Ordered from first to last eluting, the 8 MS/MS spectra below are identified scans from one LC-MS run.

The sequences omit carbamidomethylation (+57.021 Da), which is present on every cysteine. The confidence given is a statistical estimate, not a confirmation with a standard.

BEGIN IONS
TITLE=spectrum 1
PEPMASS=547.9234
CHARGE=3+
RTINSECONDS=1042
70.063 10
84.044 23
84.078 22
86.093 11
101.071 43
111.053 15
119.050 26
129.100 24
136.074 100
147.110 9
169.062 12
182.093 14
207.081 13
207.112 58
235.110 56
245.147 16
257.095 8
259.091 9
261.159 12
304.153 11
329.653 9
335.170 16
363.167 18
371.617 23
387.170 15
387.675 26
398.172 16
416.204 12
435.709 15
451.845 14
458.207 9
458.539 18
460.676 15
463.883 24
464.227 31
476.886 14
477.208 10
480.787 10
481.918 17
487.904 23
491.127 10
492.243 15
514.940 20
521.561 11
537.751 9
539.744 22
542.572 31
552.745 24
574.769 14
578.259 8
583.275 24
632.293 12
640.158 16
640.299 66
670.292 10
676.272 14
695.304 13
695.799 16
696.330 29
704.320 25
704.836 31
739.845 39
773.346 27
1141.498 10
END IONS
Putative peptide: YAQNTYKPEGGEER (90%)
Formula: C70H104N20O26
Precursor mass error: +3.2 ppm
Intensity explained: 43%
Cleavages seen: 6 of 13
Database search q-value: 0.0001
Neutral mass: 1640.748 Da
Annotated peaks: [(70.063, "immonium P"), (84.044, "immonium E-H2O"), (101.071, "immonium Q"), (136.074, "immonium Y"), (207.112, "a2+"), (235.110, "b2+"), (335.170, "a3+"), (363.167, "b3+"), (387.170, "y7++"), (477.208, "b4+"), (539.744, "b9-NH3++"), (574.769, "y10-NH3++"), (578.259, "b5+"), (583.275, "y10++"), (640.299, "y11++"), (704.320, "y12++"), (739.845, "y13++"), (773.346, "y7+")]

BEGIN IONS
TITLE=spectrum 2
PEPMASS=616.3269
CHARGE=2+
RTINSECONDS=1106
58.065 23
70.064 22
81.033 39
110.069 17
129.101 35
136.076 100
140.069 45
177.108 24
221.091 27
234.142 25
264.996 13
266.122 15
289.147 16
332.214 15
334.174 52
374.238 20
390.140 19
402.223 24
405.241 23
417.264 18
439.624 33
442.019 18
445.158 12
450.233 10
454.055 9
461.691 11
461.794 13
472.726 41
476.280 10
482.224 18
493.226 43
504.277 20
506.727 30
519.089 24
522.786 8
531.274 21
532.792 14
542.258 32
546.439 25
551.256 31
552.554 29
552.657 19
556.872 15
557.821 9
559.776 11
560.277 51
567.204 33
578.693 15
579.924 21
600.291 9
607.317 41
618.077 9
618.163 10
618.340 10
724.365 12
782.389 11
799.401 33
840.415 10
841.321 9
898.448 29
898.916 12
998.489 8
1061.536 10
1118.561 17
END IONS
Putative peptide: IGYVAQHASASK (99%)
Formula: C54H86N16O17
Precursor mass error: +2.9 ppm
Intensity explained: 32%
Cleavages seen: 7 of 11
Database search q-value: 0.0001
Neutral mass: 1230.639 Da
Annotated peaks: [(110.069, "immonium H"), (129.101, "y1-H2O+"), (136.076, "immonium Y"), (234.142, "y2+"), (334.174, "b3+"), (476.280, "a5+"), (504.277, "b5+"), (531.274, "y10++"), (551.256, "y11-NH3++"), (559.776, "y11++"), (607.317, "precursor-H2O++"), (782.389, "y8-NH3+"), (799.401, "y8+"), (840.415, "b8+"), (998.489, "b10+"), (1061.536, "y10+"), (1118.561, "y11+")]

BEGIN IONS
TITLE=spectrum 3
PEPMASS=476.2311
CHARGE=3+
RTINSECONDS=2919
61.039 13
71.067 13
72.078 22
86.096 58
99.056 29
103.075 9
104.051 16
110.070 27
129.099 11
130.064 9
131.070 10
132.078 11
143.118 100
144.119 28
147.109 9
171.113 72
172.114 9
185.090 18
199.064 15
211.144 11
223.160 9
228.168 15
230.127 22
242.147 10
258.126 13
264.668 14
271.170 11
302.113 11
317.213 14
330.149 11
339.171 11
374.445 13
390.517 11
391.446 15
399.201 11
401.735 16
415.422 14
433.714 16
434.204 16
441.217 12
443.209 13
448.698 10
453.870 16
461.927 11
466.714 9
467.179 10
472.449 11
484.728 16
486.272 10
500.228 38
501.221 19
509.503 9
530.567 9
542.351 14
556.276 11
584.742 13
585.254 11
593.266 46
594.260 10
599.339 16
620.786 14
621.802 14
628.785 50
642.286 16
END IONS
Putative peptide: GIAWDEINEHSR (90%)
Formula: C61H91N19O21
Precursor mass error: +5.4 ppm
Intensity explained: 42%
Cleavages seen: 4 of 11
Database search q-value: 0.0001
Neutral mass: 1425.671 Da
Annotated peaks: [(86.096, "immonium L/I"), (110.070, "immonium H"), (143.118, "a2+"), (144.119, "a2+ isotope"), (171.113, "b2+"), (172.114, "b2+ isotope"), (242.147, "b3+"), (433.714, "y7-H2O++"), (434.204, "y7-NH3++"), (500.228, "y8++"), (593.266, "y9++"), (628.785, "y10++"), (642.286, "y5+")]

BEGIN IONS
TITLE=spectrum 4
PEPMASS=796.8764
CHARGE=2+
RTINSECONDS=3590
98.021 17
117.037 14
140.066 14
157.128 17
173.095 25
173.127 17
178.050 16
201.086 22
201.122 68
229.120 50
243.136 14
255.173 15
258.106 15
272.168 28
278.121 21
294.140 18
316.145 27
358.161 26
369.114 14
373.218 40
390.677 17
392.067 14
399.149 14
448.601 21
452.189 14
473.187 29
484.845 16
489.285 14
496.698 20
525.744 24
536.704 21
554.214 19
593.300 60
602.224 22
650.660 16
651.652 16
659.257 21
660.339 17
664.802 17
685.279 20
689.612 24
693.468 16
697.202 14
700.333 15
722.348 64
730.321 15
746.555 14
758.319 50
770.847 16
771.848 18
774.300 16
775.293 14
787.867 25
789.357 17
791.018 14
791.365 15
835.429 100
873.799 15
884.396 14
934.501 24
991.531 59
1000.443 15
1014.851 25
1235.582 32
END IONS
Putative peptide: DLEDEGVIEGYTPR (99%)
Formula: C68H105N17O27
Precursor mass error: +1.0 ppm
Intensity explained: 49%
Cleavages seen: 10 of 13
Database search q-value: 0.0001
Neutral mass: 1591.738 Da
Annotated peaks: [(201.122, "a2+"), (229.120, "b2+"), (243.136, "internal LE"), (272.168, "y2+"), (358.161, "b3+"), (373.218, "y3+"), (473.187, "b4+"), (593.300, "y5+"), (602.224, "b5+"), (659.257, "b6+"), (722.348, "y6+"), (730.321, "a7+"), (758.319, "b7+"), (787.867, "precursor-H2O++"), (835.429, "y7+"), (934.501, "y8+"), (991.531, "y9+"), (1000.443, "b9+"), (1235.582, "y11+")]

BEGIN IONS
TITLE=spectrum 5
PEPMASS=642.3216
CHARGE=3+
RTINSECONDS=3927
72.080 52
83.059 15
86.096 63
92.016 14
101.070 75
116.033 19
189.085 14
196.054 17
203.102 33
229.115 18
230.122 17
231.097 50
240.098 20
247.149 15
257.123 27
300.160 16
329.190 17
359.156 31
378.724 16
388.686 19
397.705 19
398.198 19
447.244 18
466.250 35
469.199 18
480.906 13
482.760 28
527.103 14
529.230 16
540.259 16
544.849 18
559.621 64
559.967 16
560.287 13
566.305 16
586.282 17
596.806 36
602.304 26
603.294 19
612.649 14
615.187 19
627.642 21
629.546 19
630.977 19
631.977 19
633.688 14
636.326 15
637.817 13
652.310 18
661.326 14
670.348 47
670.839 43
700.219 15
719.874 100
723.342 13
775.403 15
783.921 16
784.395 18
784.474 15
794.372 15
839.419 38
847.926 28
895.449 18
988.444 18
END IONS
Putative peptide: TEQQVFLDAVAAGEHPGR (99%)
Formula: C83H129N25O28
Precursor mass error: -0.5 ppm
Intensity explained: 53%
Cleavages seen: 12 of 17
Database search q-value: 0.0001
Neutral mass: 1923.943 Da
Annotated peaks: [(72.080, "immonium V"), (86.096, "immonium L/I"), (101.070, "immonium Q"), (203.102, "a2+"), (231.097, "b2+"), (257.123, "internal QQ"), (329.190, "y3+"), (359.156, "b3+"), (388.686, "y8-H2O++"), (397.705, "y8++"), (466.250, "y4+"), (469.199, "b4-H2O+"), (482.760, "y10++"), (540.259, "y11++"), (586.282, "b5+"), (596.806, "y12++"), (636.326, "precursor-H2O+++"), (652.310, "y6+"), (661.326, "y13-H2O++"), (670.348, "y13++"), (719.874, "y14++"), (723.342, "y7+"), (775.403, "y15-NH3++"), (839.419, "y16-NH3++"), (847.926, "y16++")]

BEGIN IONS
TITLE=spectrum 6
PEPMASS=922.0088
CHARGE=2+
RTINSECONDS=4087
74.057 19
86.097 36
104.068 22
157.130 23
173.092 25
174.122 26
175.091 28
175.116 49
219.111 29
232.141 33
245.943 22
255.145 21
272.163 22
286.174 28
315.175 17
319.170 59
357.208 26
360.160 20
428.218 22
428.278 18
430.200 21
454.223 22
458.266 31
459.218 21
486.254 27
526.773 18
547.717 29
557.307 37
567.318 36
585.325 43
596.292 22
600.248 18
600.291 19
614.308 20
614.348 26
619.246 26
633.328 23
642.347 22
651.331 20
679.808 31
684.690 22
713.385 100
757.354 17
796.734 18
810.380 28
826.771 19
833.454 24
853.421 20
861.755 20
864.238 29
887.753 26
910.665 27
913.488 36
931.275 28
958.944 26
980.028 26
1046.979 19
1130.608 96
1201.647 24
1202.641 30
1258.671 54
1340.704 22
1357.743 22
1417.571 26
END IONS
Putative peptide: TALAEVGAPSLTVTNVSGR (99%)
Formula: C78H135N23O28
Precursor mass error: +10.0 ppm
Intensity explained: 48%
Cleavages seen: 12 of 18
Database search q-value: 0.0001
Neutral mass: 1842.003 Da
Annotated peaks: [(86.097, "immonium L/I"), (173.092, "b2+"), (175.116, "y1+"), (232.141, "y2+"), (286.174, "b3+"), (319.170, "y3+"), (357.208, "b4+"), (486.254, "b5+"), (557.307, "y11-NH3++"), (567.318, "b6-H2O+"), (585.325, "b6+"), (614.348, "a7+"), (633.328, "y6+"), (642.347, "b7+"), (713.385, "b8+"), (833.454, "y8+"), (913.488, "precursor-NH3++"), (1130.608, "y11+"), (1201.647, "y12+"), (1202.641, "y12+ isotope"), (1258.671, "y13+"), (1340.704, "y14-NH3+"), (1357.743, "y14+")]

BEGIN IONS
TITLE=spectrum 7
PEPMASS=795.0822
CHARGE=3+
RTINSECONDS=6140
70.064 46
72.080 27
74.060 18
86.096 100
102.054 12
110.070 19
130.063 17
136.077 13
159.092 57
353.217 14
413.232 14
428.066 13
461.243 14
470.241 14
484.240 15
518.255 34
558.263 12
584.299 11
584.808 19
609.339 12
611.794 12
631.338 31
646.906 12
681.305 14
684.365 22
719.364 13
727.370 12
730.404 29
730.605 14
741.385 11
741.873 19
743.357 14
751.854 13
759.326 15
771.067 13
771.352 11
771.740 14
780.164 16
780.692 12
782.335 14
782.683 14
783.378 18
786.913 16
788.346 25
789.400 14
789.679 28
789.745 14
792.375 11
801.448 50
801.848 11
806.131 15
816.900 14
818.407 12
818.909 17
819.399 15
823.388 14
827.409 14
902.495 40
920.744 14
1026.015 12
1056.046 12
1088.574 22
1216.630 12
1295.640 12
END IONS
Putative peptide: LGRDELPGTVEQWTAVLDEVR (90%)
Formula: C104H167N29O35
Precursor mass error: +2.9 ppm
Intensity explained: 53%
Cleavages seen: 9 of 20
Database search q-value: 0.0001
Neutral mass: 2382.225 Da
Annotated peaks: [(70.064, "immonium P"), (72.080, "immonium V"), (74.060, "immonium T"), (86.096, "immonium L/I"), (102.054, "immonium E"), (159.092, "immonium W"), (461.243, "b9-H2O++"), (470.241, "b9++"), (484.240, "internal PGTVE"), (518.255, "y4+"), (584.299, "b11++"), (631.338, "y5+"), (684.365, "b6+"), (730.404, "y6+"), (741.385, "b13++"), (783.378, "b14-NH3++"), (789.400, "precursor-NH3+++"), (801.448, "y7+"), (818.407, "b15-H2O++"), (818.909, "b15-NH3++"), (827.409, "b15++"), (902.495, "y8+"), (1088.574, "y9+"), (1216.630, "y10+"), (1295.640, "b12+")]

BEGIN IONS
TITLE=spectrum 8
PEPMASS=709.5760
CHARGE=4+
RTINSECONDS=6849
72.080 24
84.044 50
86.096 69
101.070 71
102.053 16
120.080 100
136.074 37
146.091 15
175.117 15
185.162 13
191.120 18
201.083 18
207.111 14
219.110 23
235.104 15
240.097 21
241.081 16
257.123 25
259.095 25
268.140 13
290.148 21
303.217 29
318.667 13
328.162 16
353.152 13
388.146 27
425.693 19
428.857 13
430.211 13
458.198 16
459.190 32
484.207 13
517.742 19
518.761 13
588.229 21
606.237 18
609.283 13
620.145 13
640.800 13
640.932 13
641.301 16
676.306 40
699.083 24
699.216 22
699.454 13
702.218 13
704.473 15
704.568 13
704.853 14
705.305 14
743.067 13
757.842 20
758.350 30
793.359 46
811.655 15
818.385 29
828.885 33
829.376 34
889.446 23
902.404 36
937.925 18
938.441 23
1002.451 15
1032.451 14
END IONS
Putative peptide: EEFAEVQQAFAAYADEFAADVDDKR (99%)
Formula: C125H179N31O45
Precursor mass error: +2.7 ppm
Intensity explained: 60%
Cleavages seen: 15 of 24
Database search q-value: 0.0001
Neutral mass: 2834.275 Da
Annotated peaks: [(72.080, "immonium V"), (84.044, "immonium E-H2O"), (101.070, "immonium Q"), (102.053, "a1+"), (120.080, "immonium F"), (136.074, "immonium Y"), (175.117, "y1+"), (241.081, "b2-H2O+"), (257.123, "internal QQ"), (259.095, "b2+"), (290.148, "internal AFA"), (303.217, "y2+"), (328.162, "internal QQA"), (388.146, "b3-H2O+"), (459.190, "b4-H2O+"), (518.761, "y9++"), (588.229, "b5-H2O+"), (606.237, "b5+"), (640.800, "y11++"), (641.301, "y11++ isotope"), (676.306, "y12++"), (705.305, "b6+"), (757.842, "y13++"), (758.350, "y13++ isotope"), (793.359, "y14++"), (818.385, "y7+"), (828.885, "y15++"), (889.446, "y8+"), (902.404, "y16++"), (937.925, "y17++"), (1032.451, "b9+")]

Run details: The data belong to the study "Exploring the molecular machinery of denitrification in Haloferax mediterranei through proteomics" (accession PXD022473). Sample organism: Haloferax mediterranei ATCC 33500. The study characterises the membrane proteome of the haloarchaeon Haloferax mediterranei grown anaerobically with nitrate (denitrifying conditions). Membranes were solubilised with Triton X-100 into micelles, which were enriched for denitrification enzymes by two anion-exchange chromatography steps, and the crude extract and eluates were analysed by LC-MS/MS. Sample conditions: strain: R-4 (ATCC 33500); material: membrane fraction (detergent micelles); genotype: wild type; treatment: anaerobic with 50 mM nitrate (denitrifying); time: 6 days anaerobic incubation; medium: 20% salt water with 0.5% yeast extract; extract: Triton X-100 solubilised membrane proteins; method: reversed-phase peptide LC, positive ESI QTOF, Auto MS/MS. Proteins were digested with trypsin. Dissociation method: CID.